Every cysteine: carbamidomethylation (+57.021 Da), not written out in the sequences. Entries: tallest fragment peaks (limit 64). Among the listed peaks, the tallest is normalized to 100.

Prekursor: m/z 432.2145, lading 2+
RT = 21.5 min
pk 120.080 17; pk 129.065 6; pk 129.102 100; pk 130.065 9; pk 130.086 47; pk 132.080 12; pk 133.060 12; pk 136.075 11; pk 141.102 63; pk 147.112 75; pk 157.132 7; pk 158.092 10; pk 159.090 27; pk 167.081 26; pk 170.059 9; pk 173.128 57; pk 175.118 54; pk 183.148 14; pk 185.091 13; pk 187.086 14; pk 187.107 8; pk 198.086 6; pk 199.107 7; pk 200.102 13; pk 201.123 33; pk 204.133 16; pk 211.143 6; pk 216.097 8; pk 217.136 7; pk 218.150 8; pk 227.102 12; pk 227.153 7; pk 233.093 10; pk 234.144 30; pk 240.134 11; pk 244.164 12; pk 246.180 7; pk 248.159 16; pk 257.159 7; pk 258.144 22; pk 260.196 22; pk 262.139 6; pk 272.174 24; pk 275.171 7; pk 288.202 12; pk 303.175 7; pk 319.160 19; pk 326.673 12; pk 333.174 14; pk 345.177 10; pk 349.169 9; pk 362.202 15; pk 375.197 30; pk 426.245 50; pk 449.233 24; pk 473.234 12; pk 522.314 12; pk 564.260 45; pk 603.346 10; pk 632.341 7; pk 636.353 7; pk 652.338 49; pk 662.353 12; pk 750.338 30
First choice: LWDSSQK (confidence 0.90); else IWDSSQK (confidence 0.05)
The sequence fits with Ile and with Leu.
Precursor error: -4.7 ppm; Matched intensity: 34%; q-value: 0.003; Neutral mass: 862.414 Da; Residues the ladder does not order: none
Fragment annotation (top candidate):
pk 120.080 17 <?>; pk 129.065 6 <?>; pk 129.102 100 <y1-H2O>; pk 130.065 9 <?>; pk 130.086 47 <y1-NH3>; pk 132.080 12 <?>; pk 133.060 12 <?>; pk 136.075 11 <?>; pk 141.102 63 <?>; pk 147.112 75 <y1>; pk 157.132 7 <?>; pk 158.092 10 <?>; pk 159.090 27 <Imm-W>; pk 167.081 26 <?>; pk 170.059 9 <?>; pk 173.128 57 <?>; pk 175.118 54 <?>; pk 183.148 14 <?>; pk 185.091 13 <?>; pk 187.086 14 <?>; pk 187.107 8 <?>; pk 198.086 6 <?>; pk 199.107 7 <?>; pk 200.102 13 <?>; pk 201.123 33 <?>; pk 204.133 16 <?>; pk 211.143 6 <?>; pk 216.097 8 <?>; pk 217.136 7 <?>; pk 218.150 8 <?>; pk 227.102 12 <?>; pk 227.153 7 <?>; pk 233.093 10 <?>; pk 234.144 30 <?>; pk 240.134 11 <?>; pk 244.164 12 <?>; pk 246.180 7 <?>; pk 248.159 16 <?>; pk 257.159 7 <y2-H2O>; pk 258.144 22 <y2-NH3>; pk 260.196 22 <?>; pk 262.139 6 <?>; pk 272.174 24 <a2>; pk 275.171 7 <y2>; pk 288.202 12 <?>; pk 303.175 7 <?>; pk 319.160 19 <?>; pk 326.673 12 <?>; pk 333.174 14 <?>; pk 345.177 10 <y3-NH3>; pk 349.169 9 <?>; pk 362.202 15 <y3>; pk 375.197 30 <?>; pk 426.245 50 <?>; pk 449.233 24 <y4>; pk 473.234 12 <?>; pk 522.314 12 <?>; pk 564.260 45 <y5>; pk 603.346 10 <?>; pk 632.341 7 <?>; pk 636.353 7 <?>; pk 652.338 49 <?>; pk 662.353 12 <?>; pk 750.338 30 <y6>

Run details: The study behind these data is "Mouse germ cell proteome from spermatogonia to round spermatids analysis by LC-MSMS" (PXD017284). The sample is from Mus musculus. Conditions of this sample: material: male germ cells; fraction: fraction 1. Cleaved with trypsin. Fragmentation by HCD; spectra measured on Q Exactive HF.